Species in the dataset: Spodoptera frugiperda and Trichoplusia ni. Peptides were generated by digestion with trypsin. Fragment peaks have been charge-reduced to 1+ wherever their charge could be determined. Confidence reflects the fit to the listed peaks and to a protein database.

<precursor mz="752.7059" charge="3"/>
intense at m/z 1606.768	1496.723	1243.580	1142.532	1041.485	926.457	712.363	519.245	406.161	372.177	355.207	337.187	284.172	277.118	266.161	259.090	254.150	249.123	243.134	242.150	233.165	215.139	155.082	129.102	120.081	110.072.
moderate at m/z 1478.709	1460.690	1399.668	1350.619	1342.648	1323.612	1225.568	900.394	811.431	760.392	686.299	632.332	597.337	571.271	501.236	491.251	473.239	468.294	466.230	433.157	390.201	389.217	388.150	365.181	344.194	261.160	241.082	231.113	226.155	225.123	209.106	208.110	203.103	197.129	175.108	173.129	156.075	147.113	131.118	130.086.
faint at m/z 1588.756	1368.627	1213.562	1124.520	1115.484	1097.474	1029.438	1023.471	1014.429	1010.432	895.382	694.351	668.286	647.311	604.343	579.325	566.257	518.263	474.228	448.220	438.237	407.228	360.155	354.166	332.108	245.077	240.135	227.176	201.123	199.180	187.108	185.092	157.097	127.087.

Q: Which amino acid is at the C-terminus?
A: Lysine, written K.

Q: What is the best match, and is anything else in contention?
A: IEEFIQPGVTTDDVDELAHK (confidence 99%)

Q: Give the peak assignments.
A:
110.072,imm H
120.081,imm F
127.087,int PG-CO
129.102,y1-H2O
130.086,y1-NH3
147.113,y1
155.082,int PG
157.097,int GV
173.129,int VT-CO
175.108,int TT-CO
185.092,int TT-H2O
201.123,int VT
203.103,int TT
215.139,a2
225.123,b2-H2O
233.165,int FI-CO
241.082,int EE-H2O
242.150,int IQ
243.134,b2
245.077,int DE
249.123,int EF-CO
254.150,int PGV
259.090,int EE
261.160,int FI
266.161,y2-H2O
277.118,int EF
284.172,y2
332.108,int TDD
354.166,b3-H2O
355.207,y3
372.177,b3
388.150,int EEF-H2O
389.217,int FIQ
390.201,int EFI
406.161,int EEF
433.157,int TTDD
468.294,y4
491.251,a4
501.236,b4-H2O
518.263,int EFIQ
519.245,b4
571.271,int PGVTTD
579.325,y5-H2O
597.337,y5
632.332,b5
694.351,y6-H2O
712.363,y6
760.392,b6
811.431,y7
926.457,y8
1023.471,y9-H2O
1041.485,y9
1124.520,y10-H2O
1142.532,y10
1225.568,y11-H2O
1243.580,y11
1342.648,y12
1399.668,y13
1478.709,y14-H2O
1496.723,y14
1606.768,y15-H2O

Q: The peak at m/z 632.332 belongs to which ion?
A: Assignment for m/z 632.332: b5, i.e. the first 5 residues (IEEFI), charge 1+.

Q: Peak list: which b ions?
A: b2, b3, b4, b5 and b6.

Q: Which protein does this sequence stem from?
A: Methionine aminopeptidase (LOC118272428, A0A9R0DW54, Spodoptera frugiperda), residues 83 to 102; it is shared, with other genes numbering 1.